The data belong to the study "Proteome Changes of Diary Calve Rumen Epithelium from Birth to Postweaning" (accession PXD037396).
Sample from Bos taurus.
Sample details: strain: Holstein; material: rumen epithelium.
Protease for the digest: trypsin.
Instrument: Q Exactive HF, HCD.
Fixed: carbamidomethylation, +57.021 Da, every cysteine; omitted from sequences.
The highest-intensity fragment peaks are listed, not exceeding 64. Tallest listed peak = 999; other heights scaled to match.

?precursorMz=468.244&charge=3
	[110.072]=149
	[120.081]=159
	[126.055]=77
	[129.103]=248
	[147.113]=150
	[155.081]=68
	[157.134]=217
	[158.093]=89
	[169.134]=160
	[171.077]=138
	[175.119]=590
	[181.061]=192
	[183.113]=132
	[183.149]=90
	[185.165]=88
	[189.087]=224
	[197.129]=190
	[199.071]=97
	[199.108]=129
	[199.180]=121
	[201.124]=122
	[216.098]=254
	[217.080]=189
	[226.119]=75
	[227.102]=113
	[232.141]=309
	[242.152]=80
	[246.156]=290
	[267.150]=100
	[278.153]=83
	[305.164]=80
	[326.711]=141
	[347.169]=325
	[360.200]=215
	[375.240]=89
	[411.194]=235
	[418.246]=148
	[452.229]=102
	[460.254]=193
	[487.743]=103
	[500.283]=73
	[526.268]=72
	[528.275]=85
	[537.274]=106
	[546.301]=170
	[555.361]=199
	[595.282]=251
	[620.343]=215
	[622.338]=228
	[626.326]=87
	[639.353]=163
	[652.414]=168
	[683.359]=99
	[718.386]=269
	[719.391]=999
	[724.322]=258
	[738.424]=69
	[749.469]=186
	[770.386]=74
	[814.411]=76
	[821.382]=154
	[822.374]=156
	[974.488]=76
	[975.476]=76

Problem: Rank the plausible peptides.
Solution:
* SEIVGFSHSGAVGR - 0.99

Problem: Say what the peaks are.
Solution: 110.072 is immonium H, 120.081 is immonium F, 158.093 is y_1-NH3, 175.119 is y_1, 189.087 is a_2, 199.071 is b_2-H2O, 216.098 is int. SGA, 217.080 is b_2, 232.141 is y_2, 487.743 is y_10^2+, 528.275 is y_11-H2O^2+, 537.274 is y_11^2+, 546.301 is y_6, 683.359 is y_7, 770.386 is y_8, 974.488 is y_10

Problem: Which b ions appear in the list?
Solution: b2.

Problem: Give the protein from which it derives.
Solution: Plakophilin-2 (PKP2, A4IF71), residues 194 to 207.

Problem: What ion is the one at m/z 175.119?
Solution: The peak at m/z 175.119 is y_1: the last residue (R), charge 1+.

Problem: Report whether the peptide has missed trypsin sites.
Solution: No site was missed.